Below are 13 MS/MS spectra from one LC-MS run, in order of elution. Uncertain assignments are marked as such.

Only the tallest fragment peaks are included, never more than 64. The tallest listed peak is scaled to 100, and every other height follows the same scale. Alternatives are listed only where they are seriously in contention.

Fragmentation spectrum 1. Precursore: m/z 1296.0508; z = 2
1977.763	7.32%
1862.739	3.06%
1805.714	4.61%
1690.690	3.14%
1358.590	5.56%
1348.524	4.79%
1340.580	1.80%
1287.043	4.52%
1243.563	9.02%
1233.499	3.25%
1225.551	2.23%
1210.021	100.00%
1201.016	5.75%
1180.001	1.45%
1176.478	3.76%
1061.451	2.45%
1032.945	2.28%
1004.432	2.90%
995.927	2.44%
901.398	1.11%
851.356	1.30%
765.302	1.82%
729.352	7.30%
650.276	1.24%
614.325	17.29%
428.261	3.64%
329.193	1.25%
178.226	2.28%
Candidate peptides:
  GDP(ox)GPSGPP(ox)GPP(ox)GDDGERGDDGEVGPR [very low]
Marked peaks: {"y3 +GPR": 329.193, "y4 +V": 428.261, "y6 +GE": 614.325, "y7 +D": 729.352, "y9 +GD": 901.398, "y12 +GER": 1243.563, "y13 +D": 1358.590, "y20++": 1004.432, "y21++ +G": 1032.945, "y25++": 1210.021, "b10": 851.356, "b12 +PP(ox)": 1061.451, "b14 +GD": 1233.499, "b15 +D": 1348.524, "b18 +GER": 1690.690, "b20 +GD": 1862.739, "b21 +D": 1977.763, "y12-H2O": 1225.551, "y13-H2O": 1340.580, "y20-NH3++": 995.927, "y25-H2O++": 1201.016, "parent-H2O++": 1287.043}

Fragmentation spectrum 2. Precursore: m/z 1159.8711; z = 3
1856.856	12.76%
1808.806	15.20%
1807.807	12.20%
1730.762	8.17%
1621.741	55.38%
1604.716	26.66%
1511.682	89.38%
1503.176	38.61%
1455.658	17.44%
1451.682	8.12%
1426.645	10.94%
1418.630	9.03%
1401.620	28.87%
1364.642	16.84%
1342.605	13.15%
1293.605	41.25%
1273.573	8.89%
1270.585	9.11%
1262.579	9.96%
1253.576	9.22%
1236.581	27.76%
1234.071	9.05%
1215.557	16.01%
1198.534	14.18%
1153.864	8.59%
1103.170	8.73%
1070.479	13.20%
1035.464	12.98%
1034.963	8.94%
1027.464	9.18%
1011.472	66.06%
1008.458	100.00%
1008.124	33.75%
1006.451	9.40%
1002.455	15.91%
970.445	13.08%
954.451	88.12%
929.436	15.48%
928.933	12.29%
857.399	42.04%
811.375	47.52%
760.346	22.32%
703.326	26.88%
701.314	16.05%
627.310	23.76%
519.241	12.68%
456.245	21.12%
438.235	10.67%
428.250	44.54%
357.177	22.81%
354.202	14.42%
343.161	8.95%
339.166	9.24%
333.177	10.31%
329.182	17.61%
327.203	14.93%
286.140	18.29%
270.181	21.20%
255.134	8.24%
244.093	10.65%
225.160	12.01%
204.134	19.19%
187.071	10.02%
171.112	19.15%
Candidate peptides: unidentified

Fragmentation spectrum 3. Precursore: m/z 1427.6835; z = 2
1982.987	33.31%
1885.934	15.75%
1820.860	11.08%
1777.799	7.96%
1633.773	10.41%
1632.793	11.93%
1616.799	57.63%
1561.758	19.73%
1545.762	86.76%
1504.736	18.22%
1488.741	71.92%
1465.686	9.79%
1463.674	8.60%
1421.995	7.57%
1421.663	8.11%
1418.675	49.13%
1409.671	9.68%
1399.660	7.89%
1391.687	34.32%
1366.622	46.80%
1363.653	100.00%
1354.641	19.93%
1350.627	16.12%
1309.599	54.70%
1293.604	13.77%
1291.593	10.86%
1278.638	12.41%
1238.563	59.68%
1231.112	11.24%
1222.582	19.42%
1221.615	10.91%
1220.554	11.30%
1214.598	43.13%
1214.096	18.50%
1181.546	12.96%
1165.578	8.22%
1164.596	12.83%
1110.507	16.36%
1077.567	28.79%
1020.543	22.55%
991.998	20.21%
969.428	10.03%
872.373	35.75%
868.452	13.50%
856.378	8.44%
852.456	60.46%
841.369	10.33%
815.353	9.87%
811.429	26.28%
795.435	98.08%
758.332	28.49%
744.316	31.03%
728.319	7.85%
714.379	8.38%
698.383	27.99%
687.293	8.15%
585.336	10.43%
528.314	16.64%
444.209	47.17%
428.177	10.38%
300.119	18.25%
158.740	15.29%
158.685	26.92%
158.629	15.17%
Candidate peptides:
  GAP(ox)GEKGEGGP(ox)P(ox)GVAGPP(ox)GGSGPAGPP(ox)GPQGVK [moderate]
Marked peaks: {"y5": 528.314, "y6 +G": 585.336, "y7 +P(ox)": 698.383, "y8 +P": 795.435, "y9 +G": 852.456, "y11 +PA": 1020.543, "y12 +G": 1077.567, "y13 +S": 1164.596, "y14 +G": 1221.615, "y15 +G": 1278.638, "y16 +P(ox)": 1391.687, "y17 +P": 1488.741, "y18 +G": 1545.762, "y19 +A": 1616.799, "y22 +P(ox)GV": 1885.934, "y28++": 1214.096, "y31++ +P(ox)GE": 1363.653, "b5": 428.177, "b10": 856.378, "b11 +P(ox)": 969.428, "b14 +P(ox)GV": 1238.563, "b15 +A": 1309.599, "b16 +G": 1366.622, "b17 +P": 1463.674, "b21": 1777.799, "b32++": 1354.641, "b14-H2O": 1220.554, "b15-H2O": 1291.593, "parent-H2O++": 1418.675, "int(P(ox)GE)": 300.119, "int(EKGE)": 444.209, "y28++ 13C": 1214.598}

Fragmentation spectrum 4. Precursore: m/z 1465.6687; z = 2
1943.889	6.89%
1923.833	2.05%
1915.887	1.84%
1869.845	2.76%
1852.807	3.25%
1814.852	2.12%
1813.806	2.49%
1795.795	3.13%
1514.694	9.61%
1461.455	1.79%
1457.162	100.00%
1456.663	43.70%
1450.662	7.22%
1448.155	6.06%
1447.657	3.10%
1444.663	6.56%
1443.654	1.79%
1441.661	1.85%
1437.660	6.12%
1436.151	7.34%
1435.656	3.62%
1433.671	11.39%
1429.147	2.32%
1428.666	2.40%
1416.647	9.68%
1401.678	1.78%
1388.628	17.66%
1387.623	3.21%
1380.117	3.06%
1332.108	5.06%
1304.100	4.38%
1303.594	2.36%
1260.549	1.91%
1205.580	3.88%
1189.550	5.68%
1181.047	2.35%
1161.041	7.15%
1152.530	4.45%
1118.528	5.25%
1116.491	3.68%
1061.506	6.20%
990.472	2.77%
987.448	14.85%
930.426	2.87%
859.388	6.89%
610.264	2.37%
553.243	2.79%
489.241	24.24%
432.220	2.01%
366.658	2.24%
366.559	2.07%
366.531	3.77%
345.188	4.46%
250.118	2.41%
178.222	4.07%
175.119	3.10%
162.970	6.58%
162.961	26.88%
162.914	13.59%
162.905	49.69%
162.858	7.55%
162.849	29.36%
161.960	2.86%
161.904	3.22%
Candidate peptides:
  GPP(ox)GPMGPP(ox)GLAGP(ox)PGESGREGAP(ox)GAEGSP(ox)GR [moderate]
  GP(ox)PGPMGPP(ox)GLAGPP(ox)GESGREGAP(ox)GAEGSP(ox)GR [very low]
Marked peaks for the leading candidate: {"y1 +R": 175.119, "y3 +P(ox)G": 345.188, "y4 +S": 432.220, "y5 +G": 489.241, "y9": 859.388, "y10 +A": 930.426, "y11 +G": 987.448, "y12 +E": 1116.491, "y15 +SGR": 1416.647, "y20": 1869.845, "y25++": 1161.041, "y26++ +G": 1189.550, "y28++ +PM": 1303.594, "y29++ +G": 1332.108, "y30++ +P(ox)": 1388.628, "b6": 553.243, "b7 +G": 610.264, "b11": 990.472, "b12 +A": 1061.506, "b13 +G": 1118.528, "b17": 1514.694, "b20 +SGR": 1814.852, "b21 +E": 1943.889, "y19-NH3": 1795.795, "y20-NH3": 1852.807, "y21-NH3": 1923.833, "y25-NH3++": 1152.530, "y26-NH3++": 1181.047, "y30-NH3++": 1380.117, "b3-H2O": 250.118, "a21": 1915.887, "parent-H2O++": 1456.663, "parent-NH3++": 1457.162, "y28++ 13C": 1304.100}

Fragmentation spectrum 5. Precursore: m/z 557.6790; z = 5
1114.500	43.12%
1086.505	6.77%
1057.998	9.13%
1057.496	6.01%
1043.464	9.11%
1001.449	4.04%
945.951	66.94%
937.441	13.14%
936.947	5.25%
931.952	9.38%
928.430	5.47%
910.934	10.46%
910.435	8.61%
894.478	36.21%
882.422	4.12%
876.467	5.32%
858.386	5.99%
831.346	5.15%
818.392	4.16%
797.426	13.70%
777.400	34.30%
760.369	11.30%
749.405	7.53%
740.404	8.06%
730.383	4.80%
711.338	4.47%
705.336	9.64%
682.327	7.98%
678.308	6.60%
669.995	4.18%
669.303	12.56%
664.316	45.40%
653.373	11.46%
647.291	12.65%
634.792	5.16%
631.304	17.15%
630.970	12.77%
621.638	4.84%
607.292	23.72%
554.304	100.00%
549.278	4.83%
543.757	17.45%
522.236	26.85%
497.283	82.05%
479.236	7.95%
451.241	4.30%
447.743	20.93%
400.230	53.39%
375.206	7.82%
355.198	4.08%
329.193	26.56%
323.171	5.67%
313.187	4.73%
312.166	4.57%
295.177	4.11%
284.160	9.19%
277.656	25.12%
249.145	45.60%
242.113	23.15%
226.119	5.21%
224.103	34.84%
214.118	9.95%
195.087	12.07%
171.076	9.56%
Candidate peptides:
  GHNGLQGLP(ox)GIAGHHGDQGAPGSVGPAGPR [low]
Marked peaks: {"y3 +GPR": 329.193, "y4 +A": 400.230, "y5 +P": 497.283, "y5++": 249.145, "y6 +G": 554.304, "y6++": 277.656, "y7 +V": 653.373, "y8 +S": 740.404, "y9 +G": 797.426, "y10 +P": 894.478, "y10++": 447.743, "y22+++": 669.995, "b2 +GH": 195.087, "b5 +NGL": 479.236, "b6 +Q": 607.292, "b7 +G": 664.316, "b8 +L": 777.400, "b19++": 910.435, "b20++ +A": 945.951, "b20+++": 630.970, "b22+++ +PG": 682.327, "b23+++ +S": 711.338, "y3-NH3": 312.166, "y10-H2O": 876.467, "y18-H2O++": 818.392, "b7-NH3": 647.291, "b20-H2O++": 936.947, "b20-NH3++": 937.441, "b23-H2O++": 1057.496, "b23-NH3++": 1057.998, "a5": 451.241, "a8": 749.405, "int(P(ox)G)": 171.076, "int(PGS-H2O)": 224.103, "int(GAP)": 226.119, "int(PGS)": 242.113, "int(GLP(ox))": 284.160, "int(PAGP)": 323.171, "int(P(ox)GIA)": 355.198, "int(P(ox)GIAGH)": 549.278, "b20+++ 13C": 631.304, "b19++ 13C": 910.934}

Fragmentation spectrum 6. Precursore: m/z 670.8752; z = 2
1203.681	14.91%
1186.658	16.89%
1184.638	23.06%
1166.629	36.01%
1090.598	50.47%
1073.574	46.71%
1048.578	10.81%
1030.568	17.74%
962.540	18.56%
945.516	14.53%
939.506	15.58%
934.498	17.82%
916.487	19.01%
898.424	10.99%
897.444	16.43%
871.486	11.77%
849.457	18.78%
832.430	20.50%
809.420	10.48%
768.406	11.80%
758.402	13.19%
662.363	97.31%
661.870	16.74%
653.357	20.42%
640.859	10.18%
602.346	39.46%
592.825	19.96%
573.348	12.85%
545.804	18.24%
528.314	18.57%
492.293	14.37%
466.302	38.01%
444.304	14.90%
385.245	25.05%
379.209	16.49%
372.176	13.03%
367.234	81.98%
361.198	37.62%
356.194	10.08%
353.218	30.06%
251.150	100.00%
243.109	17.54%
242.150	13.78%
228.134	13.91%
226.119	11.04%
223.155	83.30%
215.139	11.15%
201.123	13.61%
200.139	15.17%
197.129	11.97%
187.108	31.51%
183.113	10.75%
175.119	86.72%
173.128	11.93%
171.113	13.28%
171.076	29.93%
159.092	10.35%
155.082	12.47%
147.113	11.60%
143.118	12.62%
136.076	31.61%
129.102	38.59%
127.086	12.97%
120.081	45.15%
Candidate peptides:
  HLQLFEELRR [very high]
Elemental formula: C60H97N19O16
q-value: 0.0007
Marked peaks: {"y1 +R": 175.119, "y3 +LR": 444.304, "y4 +E": 573.348, "y6 +FE": 849.457, "y7 +L": 962.540, "y8 +Q": 1090.598, "y8++": 545.804, "y9 +L": 1203.681, "y9++": 602.346, "b2 +HL": 251.150, "b3 +Q": 379.209, "b4 +L": 492.293, "b6 +FE": 768.406, "b7 +E": 897.444, "b9 +LR": 1166.629, "y6-NH3": 832.430, "y7-NH3": 945.516, "y8-NH3": 1073.574, "y9-NH3": 1186.658, "b3-H2O": 361.198, "a2": 223.155, "parent-H2O++": 661.870, "parent-NH3++": 662.363, "int(LQ)": 242.150, "int(EEL)": 372.176, "imm F": 120.081}

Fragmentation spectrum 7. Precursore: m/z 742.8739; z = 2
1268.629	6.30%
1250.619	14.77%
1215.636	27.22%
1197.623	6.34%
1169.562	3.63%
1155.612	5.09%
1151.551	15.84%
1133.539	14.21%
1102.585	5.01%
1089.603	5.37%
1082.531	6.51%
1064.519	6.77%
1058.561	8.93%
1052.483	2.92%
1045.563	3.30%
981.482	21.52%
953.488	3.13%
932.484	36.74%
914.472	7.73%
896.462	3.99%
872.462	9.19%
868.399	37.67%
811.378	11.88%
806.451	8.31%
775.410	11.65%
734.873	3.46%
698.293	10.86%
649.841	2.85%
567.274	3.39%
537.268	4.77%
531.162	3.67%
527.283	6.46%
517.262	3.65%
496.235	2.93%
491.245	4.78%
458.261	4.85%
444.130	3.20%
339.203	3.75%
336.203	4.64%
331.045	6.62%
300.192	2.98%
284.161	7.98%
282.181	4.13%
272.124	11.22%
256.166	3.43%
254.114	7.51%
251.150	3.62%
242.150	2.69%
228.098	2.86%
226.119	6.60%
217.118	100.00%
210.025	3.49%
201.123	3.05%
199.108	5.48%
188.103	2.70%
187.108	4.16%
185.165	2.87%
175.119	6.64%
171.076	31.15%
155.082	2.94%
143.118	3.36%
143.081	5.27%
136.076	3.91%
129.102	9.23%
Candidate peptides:
  VVHC(cam)SDLGLTSVPT [very high]
Elemental formula: C63H105N17O22S
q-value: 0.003
Marked peaks: {"y2 +PT": 217.118, "b3 +VVH": 336.203, "b4 +C(cam)": 496.235, "b6 +SD": 698.293, "b7 +L": 811.378, "b8 +G": 868.399, "b9 +L": 981.482, "b9++": 491.245, "b10 +T": 1082.531, "b11 +S": 1169.562, "b12 +V": 1268.629, "y2-H2O": 199.108, "b10-H2O": 1064.519, "b11-H2O": 1151.551, "b12-H2O": 1250.619, "a9": 953.488, "int(SV)": 187.108, "int(SVP)": 284.161}

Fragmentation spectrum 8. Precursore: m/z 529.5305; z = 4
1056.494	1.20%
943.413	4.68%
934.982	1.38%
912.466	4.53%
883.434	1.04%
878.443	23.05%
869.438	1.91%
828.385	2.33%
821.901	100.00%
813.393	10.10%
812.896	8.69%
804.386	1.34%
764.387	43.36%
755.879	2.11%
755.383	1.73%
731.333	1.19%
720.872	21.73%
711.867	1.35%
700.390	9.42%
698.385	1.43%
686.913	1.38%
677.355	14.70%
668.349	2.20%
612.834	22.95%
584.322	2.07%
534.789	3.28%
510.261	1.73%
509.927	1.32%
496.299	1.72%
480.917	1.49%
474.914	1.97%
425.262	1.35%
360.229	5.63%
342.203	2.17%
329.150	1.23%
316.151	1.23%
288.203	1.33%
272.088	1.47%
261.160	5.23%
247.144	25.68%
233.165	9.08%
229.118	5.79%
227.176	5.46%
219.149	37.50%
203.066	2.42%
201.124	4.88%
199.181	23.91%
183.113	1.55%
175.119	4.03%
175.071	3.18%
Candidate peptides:
  VFLIDSSEGVRPDGFAHIR [very high]
Elemental formula: C95H147N27O28
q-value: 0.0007
Marked peaks: {"y1 +R": 175.119, "y2 +I": 288.203, "y3 +H": 425.262, "y4 +A": 496.299, "y6 +GF": 700.390, "y8 +PD": 912.466, "y9++ +R": 534.789, "y10++ +V": 584.322, "y11++ +G": 612.834, "y12++ +E": 677.355, "y13++ +S": 720.872, "y13+++": 480.917, "y14++ +S": 764.387, "y14+++": 509.927, "y15++ +D": 821.901, "y16++ +I": 878.443, "y17++ +L": 934.982, "b2 +VF": 247.144, "b3 +L": 360.229, "y12-H2O++": 668.349, "y13-H2O++": 711.867, "y14-H2O++": 755.383, "y14-NH3++": 755.879, "y15-H2O++": 812.896, "y15-NH3++": 813.393, "y16-H2O++": 869.438, "a2": 219.149, "int(SS)": 175.071, "int(LI-CO)": 199.181, "int(ID-CO)": 201.124, "int(DS)": 203.066, "int(LI)": 227.176, "int(ID)": 229.118, "int(FL-CO)": 233.165, "int(FL)": 261.160, "int(IDS)": 316.151, "int(LID)": 342.203, "y14+++ 13C": 510.261}

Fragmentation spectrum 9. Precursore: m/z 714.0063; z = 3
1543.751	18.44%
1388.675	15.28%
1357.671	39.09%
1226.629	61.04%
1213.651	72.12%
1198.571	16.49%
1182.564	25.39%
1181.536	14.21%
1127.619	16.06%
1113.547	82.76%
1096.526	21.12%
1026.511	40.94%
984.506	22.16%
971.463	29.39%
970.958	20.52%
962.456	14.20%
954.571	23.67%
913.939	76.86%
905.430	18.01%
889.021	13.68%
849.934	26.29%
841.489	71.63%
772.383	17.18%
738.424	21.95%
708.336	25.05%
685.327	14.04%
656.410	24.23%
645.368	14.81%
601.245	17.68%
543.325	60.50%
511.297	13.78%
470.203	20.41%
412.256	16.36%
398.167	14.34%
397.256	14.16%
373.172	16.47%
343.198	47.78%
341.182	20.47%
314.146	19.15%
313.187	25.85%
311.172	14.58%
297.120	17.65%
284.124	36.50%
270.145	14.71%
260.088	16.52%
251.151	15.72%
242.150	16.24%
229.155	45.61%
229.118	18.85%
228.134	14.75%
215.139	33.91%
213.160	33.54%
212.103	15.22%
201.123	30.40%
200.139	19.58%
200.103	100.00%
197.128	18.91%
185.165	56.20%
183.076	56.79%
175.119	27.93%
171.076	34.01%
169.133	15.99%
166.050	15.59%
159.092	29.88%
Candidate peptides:
  AQNPGEWMLSC(cam)QNLNHLK [very high]
Elemental formula: C91H142N28O28S2
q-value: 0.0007
Marked peaks: {"y3 +HLK": 397.256, "y4 +N": 511.297, "y6 +NL": 738.424, "y8 +C(cam)Q": 1026.511, "y9 +S": 1113.547, "y10 +L": 1226.629, "y11 +M": 1357.671, "y12 +W": 1543.751, "y12++": 772.383, "y15++ +PGE": 913.939, "y16++ +N": 970.958, "b2 +AQ": 200.103, "b3 +N": 314.146, "y9-NH3": 1096.526, "y15-NH3++": 905.430, "b2-NH3": 183.076, "b3-NH3": 297.120, "parent-NH3+++": 708.336, "int(PGE)": 284.124, "int(NPGE)": 398.167, "int(PGEW)": 470.203, "int(PGEWM)": 601.245, "imm W": 159.092, "y16++ 13C": 971.463}

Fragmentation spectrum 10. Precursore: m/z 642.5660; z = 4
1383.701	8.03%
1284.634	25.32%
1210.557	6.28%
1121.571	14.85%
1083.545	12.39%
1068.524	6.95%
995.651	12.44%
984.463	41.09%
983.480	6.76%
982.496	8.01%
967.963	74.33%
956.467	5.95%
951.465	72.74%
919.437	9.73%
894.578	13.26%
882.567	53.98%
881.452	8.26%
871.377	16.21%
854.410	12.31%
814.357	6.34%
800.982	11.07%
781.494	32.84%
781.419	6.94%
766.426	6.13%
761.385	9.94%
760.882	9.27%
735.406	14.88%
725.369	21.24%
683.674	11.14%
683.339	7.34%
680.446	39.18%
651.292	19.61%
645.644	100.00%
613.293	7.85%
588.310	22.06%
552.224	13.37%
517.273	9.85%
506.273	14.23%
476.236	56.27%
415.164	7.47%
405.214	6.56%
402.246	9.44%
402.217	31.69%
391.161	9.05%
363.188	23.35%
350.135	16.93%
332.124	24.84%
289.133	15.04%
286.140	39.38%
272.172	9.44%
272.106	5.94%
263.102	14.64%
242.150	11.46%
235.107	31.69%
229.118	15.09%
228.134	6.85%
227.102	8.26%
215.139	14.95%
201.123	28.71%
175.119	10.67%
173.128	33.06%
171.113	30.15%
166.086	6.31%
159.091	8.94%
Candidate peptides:
  GLDFSLPGMEHVYGIPEHADNLR [very high]
Elemental formula: C114H171N31O35S
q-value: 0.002
Marked peaks: {"y1 +R": 175.119, "y3 +NL": 402.246, "y4 +D": 517.273, "y5 +A": 588.310, "y6 +H": 725.369, "y6++": 363.188, "y7 +E": 854.410, "y8 +P": 951.465, "y8++": 476.236, "y10 +GI": 1121.571, "y11 +Y": 1284.634, "y12 +V": 1383.701, "y13++ +H": 760.882, "y16++ +GME": 919.437, "y16+++": 613.293, "y17++ +P": 967.963, "y17+++": 645.644, "y18+++ +L": 683.339, "b2 +GL": 171.113, "b3 +D": 286.140, "int(SL-CO)": 173.128, "int(SL)": 201.123, "int(PE)": 227.102, "int(NL)": 228.134, "int(LD)": 229.118, "int(FS)": 235.107, "int(DF)": 263.102, "int(DFS-H2O)": 332.124, "int(DFS)": 350.135, "int(PGME)": 415.164, "int(PGMEH)": 552.224, "int(PGMEHV)": 651.292, "y18+++ 13C": 683.674, "y13++ 13C": 761.385}

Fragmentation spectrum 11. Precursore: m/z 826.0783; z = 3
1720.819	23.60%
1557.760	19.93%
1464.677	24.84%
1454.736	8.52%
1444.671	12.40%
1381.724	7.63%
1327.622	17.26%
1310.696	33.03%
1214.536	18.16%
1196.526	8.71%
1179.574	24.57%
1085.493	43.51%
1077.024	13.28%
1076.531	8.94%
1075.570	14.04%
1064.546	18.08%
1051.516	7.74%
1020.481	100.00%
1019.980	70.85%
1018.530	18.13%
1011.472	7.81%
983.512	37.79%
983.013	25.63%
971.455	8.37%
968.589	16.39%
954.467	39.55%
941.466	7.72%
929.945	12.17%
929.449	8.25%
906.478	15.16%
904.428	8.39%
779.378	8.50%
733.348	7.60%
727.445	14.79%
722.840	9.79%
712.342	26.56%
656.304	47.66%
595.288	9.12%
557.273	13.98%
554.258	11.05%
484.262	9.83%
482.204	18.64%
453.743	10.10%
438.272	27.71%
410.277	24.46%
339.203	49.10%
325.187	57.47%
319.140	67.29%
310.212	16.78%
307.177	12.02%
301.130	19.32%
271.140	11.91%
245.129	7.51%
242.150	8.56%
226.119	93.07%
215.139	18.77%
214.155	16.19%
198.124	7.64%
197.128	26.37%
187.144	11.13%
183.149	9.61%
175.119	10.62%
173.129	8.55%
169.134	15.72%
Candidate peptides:
  VPQIPFGSSVHIEPYTELYHY [very high]
Elemental formula: C118H166N26O33
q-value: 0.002
Marked peaks: {"y2 +HY": 319.140, "y3 +Y": 482.204, "y4 +L": 595.288, "y8": 1085.493, "y9 +E": 1214.536, "y10 +I": 1327.622, "y11 +H": 1464.677, "y16++": 971.455, "y17++ +P": 1019.980, "y18++ +I": 1076.531, "b2 +VP": 197.128, "b3 +Q": 325.187, "b4 +I": 438.272, "b17++": 941.466, "y2-H2O": 301.130, "y9-H2O": 1196.526, "b3-H2O": 307.177, "a2": 169.134, "a4": 410.277, "int(PQI)": 339.203, "y17++ 13C": 1020.481, "y18++ 13C": 1077.024}

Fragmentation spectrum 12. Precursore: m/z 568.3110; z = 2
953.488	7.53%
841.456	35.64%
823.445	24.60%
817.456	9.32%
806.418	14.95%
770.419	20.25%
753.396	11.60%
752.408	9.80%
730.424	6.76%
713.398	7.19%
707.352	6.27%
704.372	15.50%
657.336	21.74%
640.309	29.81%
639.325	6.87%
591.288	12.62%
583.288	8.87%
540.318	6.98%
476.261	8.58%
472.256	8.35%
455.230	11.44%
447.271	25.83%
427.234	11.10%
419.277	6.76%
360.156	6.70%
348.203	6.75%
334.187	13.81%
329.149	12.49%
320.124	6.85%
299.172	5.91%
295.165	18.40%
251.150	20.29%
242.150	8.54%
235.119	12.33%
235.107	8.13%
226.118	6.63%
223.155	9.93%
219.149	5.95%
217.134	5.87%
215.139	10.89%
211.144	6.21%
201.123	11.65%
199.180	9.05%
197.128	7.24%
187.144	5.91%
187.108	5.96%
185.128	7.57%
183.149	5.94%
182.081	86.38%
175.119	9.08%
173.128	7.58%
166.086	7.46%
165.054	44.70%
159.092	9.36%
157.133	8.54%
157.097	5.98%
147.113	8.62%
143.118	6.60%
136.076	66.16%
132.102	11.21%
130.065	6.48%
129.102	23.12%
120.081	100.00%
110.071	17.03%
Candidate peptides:
  QPFVQGLALY [very high]
Elemental formula: C55H82N12O14
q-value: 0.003
Marked peaks: {"y1 +Y": 182.081, "y2 +L": 295.165, "b2 +QP": 226.118, "b4 +FV": 472.256, "b6 +QG": 657.336, "b7 +L": 770.419, "b8 +A": 841.456, "b4-NH3": 455.230, "b5-NH3": 583.288, "b6-H2O": 639.325, "b6-NH3": 640.309, "b7-H2O": 752.408, "b7-NH3": 753.396, "b8-H2O": 823.445, "int(LA-CO)": 157.133, "int(LA)": 185.128, "int(GLA)": 242.150, "int(QGL)": 299.172, "imm F": 120.081, "imm Y": 136.076}

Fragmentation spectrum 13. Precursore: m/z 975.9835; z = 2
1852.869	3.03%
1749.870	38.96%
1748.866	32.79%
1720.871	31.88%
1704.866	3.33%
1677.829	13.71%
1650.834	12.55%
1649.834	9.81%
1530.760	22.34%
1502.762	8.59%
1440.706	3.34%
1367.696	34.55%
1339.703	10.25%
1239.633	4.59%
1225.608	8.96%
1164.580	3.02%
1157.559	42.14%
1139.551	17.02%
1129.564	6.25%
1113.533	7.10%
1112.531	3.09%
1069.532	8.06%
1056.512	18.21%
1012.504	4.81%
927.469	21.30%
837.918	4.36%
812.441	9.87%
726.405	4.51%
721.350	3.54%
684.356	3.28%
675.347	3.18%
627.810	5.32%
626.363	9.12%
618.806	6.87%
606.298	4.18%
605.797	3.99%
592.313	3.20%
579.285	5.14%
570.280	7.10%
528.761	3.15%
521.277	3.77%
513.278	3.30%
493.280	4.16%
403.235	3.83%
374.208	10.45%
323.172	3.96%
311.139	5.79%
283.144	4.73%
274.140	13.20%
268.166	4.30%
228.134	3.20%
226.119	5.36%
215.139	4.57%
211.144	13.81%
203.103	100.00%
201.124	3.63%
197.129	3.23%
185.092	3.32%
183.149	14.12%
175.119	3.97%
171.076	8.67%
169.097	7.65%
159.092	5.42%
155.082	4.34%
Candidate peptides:
  RLENIWDETPLYFAPS [very high]
Elemental formula: C91H131N21O27
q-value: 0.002
Marked peaks: {"y2 +PS": 203.103, "y3 +A": 274.140, "b4": 513.278, "b5 +I": 626.363, "b6 +W": 812.441, "b7 +D": 927.469, "b8 +E": 1056.512, "b8++": 528.761, "b9 +T": 1157.559, "b9++": 579.285, "b10++ +P": 627.810, "b11 +L": 1367.696, "b11++": 684.356, "b12 +Y": 1530.760, "b13 +F": 1677.829, "b14 +A": 1748.866, "y2-H2O": 185.092, "b9-H2O": 1139.551, "b9-H2O++": 570.280, "b10-H2O++": 618.806, "b11-H2O++": 675.347, "a9": 1129.564, "a11": 1339.703, "a12": 1502.762, "a13": 1649.834, "a14": 1720.871, "int(AP)": 169.097, "int(PL-CO)": 183.149, "int(PL)": 211.144, "int(NI)": 228.134, "int(YF-CO)": 283.144, "int(YF)": 311.139, "int(PLY)": 374.208, "int(PLYF)": 521.277, "int(PLYFA)": 592.313, "imm W": 159.092, "a13 13C": 1650.834, "b14 13C": 1749.870}

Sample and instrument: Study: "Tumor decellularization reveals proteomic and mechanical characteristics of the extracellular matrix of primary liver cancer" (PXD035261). Origin (species): Homo sapiens. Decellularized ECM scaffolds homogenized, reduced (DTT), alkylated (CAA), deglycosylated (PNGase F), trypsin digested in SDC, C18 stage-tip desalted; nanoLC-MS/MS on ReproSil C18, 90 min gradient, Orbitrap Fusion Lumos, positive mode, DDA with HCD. Cleaved with trypsin. Tandem mass spectra were obtained on Orbitrap Fusion Lumos by means of HCD fragmentation.